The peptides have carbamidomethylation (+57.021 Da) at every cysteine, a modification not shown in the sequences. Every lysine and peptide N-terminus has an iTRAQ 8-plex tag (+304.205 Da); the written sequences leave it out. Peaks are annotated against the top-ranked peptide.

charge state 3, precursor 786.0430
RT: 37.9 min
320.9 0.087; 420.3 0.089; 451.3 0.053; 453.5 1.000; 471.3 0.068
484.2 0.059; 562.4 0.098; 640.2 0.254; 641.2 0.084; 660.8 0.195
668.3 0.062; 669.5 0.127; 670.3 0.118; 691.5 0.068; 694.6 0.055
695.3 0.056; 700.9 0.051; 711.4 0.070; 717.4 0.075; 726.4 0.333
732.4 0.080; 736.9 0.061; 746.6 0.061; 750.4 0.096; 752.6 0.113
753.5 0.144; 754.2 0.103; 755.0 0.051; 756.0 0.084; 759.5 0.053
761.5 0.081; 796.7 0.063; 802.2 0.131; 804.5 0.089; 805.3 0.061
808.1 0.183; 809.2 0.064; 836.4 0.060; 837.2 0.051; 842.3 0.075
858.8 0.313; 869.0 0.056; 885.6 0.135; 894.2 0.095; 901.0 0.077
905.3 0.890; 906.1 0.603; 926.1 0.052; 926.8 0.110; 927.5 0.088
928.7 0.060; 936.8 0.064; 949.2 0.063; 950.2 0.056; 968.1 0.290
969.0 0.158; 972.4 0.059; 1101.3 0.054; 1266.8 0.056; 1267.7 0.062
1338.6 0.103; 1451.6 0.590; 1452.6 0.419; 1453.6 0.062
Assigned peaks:
640.2 → y6
320.9 → y6 2+
711.4 → y7
808.1 → y8
905.3 → y9
453.5 → y9 2+
694.6 → y14 2+
759.5 → y15 2+
1338.6 → b9
669.5 → b9 2+
1451.6 → b10
726.4 → b10 2+
858.8 → b13 2+
750.4 → y15-H2O 2+
660.8 → b9-H2O 2+
717.4 → b10-H2O 2+
420.3 → b1 or b4 2+
641.2 → y6 isotope
809.2 → y8 isotope
906.1 → y9 isotope
1452.6 → b10 isotope
Peptide: DCCVEPGSELPPAPPPSSR
Match probability: 99%
Other possibilities: nothing close
Mods: only the fixed ones; Molecular formula: C92[13C]7H158N27[15N]O34S2; Calculated mass: 2355.1142 Da; Precursor mass error: -3.0 ppm; Order not fixed by the main ion series: D1-V4, P6-E9, P14-R19

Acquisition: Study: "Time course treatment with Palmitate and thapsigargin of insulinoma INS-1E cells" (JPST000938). The origin of the sample is Rattus rattus. Experimental condition: material: INS-1E insulinoma cells; strain: INS-1E. The peptides come from proteins digested with trypsin. The fragmentation method was CID, and the measurements were made on LTQ Orbitrap Velos. The fragment scans are low resolution (about ±0.5 m/z).